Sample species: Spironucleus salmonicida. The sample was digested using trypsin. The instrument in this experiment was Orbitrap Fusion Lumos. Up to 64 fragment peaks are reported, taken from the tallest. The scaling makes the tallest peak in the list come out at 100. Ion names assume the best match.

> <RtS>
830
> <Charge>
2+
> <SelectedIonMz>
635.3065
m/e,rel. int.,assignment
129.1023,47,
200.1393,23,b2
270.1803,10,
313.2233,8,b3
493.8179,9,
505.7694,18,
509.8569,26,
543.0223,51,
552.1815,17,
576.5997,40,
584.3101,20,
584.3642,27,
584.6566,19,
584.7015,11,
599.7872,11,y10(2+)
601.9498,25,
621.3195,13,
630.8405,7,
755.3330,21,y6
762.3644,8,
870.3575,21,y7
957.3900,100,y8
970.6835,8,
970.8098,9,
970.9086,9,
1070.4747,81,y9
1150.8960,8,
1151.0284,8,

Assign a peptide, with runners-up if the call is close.
AKISDNSEYSR (0.99)

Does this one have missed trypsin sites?
No cut occurred after K2, so the count is 1.